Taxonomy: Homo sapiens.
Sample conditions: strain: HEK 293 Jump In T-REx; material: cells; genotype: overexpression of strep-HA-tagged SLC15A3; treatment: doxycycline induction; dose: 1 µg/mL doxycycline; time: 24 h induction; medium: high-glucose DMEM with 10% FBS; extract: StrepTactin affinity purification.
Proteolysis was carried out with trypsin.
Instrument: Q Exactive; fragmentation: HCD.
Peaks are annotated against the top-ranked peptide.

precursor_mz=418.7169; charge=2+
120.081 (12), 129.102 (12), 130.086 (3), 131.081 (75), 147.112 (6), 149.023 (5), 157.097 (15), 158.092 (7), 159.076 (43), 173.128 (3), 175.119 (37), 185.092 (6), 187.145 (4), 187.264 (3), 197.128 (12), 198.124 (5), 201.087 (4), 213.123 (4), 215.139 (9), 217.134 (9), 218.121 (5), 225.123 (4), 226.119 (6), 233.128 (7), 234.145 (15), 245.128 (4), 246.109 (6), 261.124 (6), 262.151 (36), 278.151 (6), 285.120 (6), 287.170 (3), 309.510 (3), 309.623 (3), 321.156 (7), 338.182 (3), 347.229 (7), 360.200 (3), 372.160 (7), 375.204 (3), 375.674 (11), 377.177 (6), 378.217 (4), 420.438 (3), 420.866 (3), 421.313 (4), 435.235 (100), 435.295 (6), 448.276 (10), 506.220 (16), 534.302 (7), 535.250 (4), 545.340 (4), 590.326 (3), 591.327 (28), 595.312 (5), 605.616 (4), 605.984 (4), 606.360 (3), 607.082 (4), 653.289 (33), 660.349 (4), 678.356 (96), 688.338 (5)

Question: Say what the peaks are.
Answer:
y1 +R: 175.119
y2 +Y: 338.182
y3 +P: 435.235
y4 +V: 534.302
y5 +G: 591.327
y6 +S: 678.356
y7²⁺ +A: 375.204
b2 +SA: 159.076
b3 +S: 246.109
y1-NH3: 158.092
y2-NH3: 321.156
y6-H2O: 660.349
b4-H2O: 285.120
a2: 131.081
int. GV-CO: 129.102
int. GV: 157.097
int. VP: 197.128
int. PY-CO: 233.128
int. PY: 261.124

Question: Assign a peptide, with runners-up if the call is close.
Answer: SASGVPYR
Chance of being right: 99%

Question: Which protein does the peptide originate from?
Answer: NIPA-like protein 3 (NIPAL3, Q6P499), residues 391 to 398.

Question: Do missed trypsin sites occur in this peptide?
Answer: Count: 0.